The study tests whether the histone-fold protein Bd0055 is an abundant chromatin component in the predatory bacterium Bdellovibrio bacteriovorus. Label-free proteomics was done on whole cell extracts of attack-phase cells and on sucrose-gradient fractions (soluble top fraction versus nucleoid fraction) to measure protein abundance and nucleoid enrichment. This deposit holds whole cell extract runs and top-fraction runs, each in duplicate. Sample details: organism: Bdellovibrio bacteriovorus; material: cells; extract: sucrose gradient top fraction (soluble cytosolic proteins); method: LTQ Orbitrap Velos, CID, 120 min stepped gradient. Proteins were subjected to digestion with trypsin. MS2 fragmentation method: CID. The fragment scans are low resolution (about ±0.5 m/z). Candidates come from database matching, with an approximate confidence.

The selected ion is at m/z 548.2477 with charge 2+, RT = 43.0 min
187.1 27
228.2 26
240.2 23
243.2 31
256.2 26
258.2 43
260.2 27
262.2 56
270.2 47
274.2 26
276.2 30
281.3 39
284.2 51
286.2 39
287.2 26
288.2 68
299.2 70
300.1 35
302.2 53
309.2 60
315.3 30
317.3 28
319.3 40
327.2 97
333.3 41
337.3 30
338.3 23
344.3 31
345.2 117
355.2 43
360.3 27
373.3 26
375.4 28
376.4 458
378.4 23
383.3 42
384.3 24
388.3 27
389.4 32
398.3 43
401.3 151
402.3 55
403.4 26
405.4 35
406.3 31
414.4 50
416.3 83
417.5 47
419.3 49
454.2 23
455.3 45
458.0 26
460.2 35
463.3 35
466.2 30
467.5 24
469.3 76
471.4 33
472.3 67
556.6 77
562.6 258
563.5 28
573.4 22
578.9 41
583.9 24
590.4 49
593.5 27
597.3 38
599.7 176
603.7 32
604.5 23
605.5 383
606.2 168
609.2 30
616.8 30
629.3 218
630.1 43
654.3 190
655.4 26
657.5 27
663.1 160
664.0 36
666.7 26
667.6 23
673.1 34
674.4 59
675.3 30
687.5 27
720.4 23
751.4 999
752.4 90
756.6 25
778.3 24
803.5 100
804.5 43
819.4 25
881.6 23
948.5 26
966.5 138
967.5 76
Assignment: ADGTPGQFM[Oxidation]R
Confidence: 0.90
Formula: C45H70N14O16S | Monoisotopic mass: 1094.4815 Da | Intensity explained: 31% | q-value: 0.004 | From protein: AroE protein (aroE, Q6MMW5) | Protein's organism: Bdellovibrio bacteriovorus | Precursor neutral mass: 1094.481 Da
Fragment annotation: 187.1 b2; 327.2 b4-H2O; 345.2 b4; 376.4 y6^2; 469.3 y3; 597.3 y4; 654.3 y5; 655.4 y5+i; 751.4 y6; 752.4 y6+i